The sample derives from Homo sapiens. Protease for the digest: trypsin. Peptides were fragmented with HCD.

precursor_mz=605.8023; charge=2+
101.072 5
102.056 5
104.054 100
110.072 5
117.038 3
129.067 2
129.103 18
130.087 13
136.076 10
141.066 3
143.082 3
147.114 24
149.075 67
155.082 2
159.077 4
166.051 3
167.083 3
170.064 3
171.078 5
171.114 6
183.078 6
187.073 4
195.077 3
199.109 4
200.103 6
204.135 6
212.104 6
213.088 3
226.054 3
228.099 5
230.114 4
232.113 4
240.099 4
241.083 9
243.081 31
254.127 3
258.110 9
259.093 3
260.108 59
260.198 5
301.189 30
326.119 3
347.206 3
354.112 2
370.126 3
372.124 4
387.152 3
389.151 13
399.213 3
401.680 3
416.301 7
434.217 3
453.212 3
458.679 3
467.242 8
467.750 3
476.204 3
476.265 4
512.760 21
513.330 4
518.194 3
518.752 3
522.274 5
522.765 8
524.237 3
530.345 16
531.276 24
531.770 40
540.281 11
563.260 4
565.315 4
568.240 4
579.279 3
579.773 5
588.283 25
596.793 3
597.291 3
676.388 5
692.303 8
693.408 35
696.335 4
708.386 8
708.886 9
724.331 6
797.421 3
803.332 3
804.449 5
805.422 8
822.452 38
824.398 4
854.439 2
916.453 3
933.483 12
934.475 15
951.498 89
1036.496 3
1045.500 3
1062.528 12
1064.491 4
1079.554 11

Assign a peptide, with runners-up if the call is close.
MQEEYNRIK, 0.99

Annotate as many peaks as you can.
imm. Q (101.072), imm. E (102.056), imm. M (104.054), y1-H2O+ (129.103), y1-NH3+ (130.087), imm. Y (136.076), y1+ (147.114), internal-QE-CO (230.114), a2+ (232.113), internal-QE-H2O (240.099), internal-EE-H2O (241.083), b2-NH3+ (243.081), internal-QE (258.110), internal-EE (259.093), b2+ (260.108), y2+ (260.198), y5++ (347.206), b3-NH3+ (372.124), internal-QEE (387.152), b3+ (389.151), y3+ (416.301), internal-YNR (434.217), y7-H2O++ (467.242), b7++ (476.204), b4+ (518.194), b8-NH3++ (524.237), y4+ (530.345), y8-H2O++ (531.276), y8-NH3++ (531.770), y8++ (540.281), internal-EYNR (563.260), prec-H2O++ (596.793), prec-NH3++ (597.291), y5-NH3+ (676.388), y5+ (693.408), y6-H2O+ (804.449), y6-NH3+ (805.422), y6+ (822.452), y7-H2O+ (933.483), y7-NH3+ (934.475), y7+ (951.498), a8+ (1036.496), y8-NH3+ (1062.528), b8+ (1064.491), y8+ (1079.554)

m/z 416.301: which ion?
The ion at m/z 416.301 is y3+, corresponding to the last 3 residues (RIK), charge 1+.